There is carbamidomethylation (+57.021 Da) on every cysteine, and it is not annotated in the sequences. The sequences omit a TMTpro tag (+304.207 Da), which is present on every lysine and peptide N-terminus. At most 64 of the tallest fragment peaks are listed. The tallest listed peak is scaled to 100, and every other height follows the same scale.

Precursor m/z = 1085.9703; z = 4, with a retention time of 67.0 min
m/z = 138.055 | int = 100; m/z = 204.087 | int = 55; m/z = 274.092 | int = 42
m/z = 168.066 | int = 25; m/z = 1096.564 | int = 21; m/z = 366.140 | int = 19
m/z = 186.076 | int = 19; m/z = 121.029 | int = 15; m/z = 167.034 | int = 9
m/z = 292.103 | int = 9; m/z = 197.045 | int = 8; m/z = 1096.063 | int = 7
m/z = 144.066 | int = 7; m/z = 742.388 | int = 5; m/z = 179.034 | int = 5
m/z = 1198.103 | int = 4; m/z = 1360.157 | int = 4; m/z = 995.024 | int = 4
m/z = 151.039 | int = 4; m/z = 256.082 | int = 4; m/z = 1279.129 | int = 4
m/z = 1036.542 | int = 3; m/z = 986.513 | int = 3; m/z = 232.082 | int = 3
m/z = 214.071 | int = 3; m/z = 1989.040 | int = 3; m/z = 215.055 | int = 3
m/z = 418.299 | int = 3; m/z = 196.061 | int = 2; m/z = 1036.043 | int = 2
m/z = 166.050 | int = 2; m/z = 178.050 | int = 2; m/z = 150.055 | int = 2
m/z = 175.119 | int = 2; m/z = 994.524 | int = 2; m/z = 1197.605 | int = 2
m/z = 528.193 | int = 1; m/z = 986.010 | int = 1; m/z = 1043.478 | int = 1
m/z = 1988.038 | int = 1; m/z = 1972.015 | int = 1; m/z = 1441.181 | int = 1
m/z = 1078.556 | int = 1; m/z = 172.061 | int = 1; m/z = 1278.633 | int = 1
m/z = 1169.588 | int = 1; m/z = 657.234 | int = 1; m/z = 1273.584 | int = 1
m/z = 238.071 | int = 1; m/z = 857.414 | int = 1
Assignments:
ion	m/z
y1	175.119
y5	742.388
y6	857.414
y8	1043.478
b1	418.299
HexNAc fragment	138.055
HexNAc fragment	144.066
HexNAc-2H2O	168.066
HexNAc-H2O	186.076
HexNAc	204.087
HexHexNAc	366.140
Hex2HexNAc	528.193
Y0++	994.524
Y1++	1096.063
Y2++	1197.605
Y3++	1278.633
Y0	1988.038
Y2++ 13C	1198.103
Y0 13C	1989.040
Plausible peptides:
1. LANLTQGEDQYYLR plus an N-glycan near 2353 Da; its composition is open 90%

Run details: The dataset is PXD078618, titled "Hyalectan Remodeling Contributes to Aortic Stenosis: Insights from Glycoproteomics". The sample was taken from Homo sapiens. Sample details: material: aortic valve leaflet; extract: guanidine HCl extract, glycopeptide enriched (HILIC-Z); multiplexed groups: control valve, noncalcified and calcified regions of diseased valve, pooled reference. Proteolysis was carried out with trypsin. Run on Orbitrap Ascend, fragmented with HCD.